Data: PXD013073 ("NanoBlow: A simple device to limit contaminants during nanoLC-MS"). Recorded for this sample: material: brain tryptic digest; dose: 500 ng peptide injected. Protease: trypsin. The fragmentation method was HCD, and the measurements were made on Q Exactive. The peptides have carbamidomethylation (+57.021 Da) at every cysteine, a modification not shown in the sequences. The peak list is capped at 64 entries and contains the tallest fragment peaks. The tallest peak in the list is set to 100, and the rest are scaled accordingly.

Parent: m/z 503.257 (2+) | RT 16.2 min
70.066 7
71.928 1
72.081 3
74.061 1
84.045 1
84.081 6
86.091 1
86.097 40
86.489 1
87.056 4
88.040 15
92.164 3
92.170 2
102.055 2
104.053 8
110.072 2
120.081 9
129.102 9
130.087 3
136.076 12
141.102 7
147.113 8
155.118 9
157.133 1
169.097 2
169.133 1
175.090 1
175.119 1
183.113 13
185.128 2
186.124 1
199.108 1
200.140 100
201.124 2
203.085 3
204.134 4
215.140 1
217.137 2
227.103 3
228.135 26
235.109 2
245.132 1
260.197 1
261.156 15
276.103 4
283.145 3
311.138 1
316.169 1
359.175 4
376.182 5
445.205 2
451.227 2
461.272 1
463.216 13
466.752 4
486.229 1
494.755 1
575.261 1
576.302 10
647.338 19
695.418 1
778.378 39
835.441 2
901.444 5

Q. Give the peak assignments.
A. 147.113 is y_1, 204.134 is y_2, 261.156 is y_3, 376.182 is y_4, 463.216 is y_5, 576.302 is y_6, 647.338 is y_7, 778.378 is y_8, 228.135 is b_2, 359.175 is b_3, 129.102 is y_1-H2O, 130.087 is y_1-NH3, 186.124 is y_2-H2O, 445.205 is y_5-H2O, 87.056 is a_1, 200.140 is a_2, 157.133 is internal AL-CO, 175.090 is internal MA-CO, 183.113 is internal LS-H2O, 185.128 is internal AL, 201.124 is internal LS, 203.085 is internal MA, 217.137 is internal IM-CO, 245.132 is internal IM, 316.169 is internal IMA, 84.081 is immonium K-NH3, 86.097 is immonium L/I, 88.040 is immonium D, 104.053 is immonium M

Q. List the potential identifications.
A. NIMALSDGGK [confident, 99%]

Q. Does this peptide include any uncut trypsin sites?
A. No missed sites.

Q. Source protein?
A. Calbindin (Calb1, P12658), residues 237 to 246.

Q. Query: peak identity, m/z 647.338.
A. The peak at m/z 647.338 belongs to y_7, i.e. the last 7 residues (ALSDGGK), charge 1+.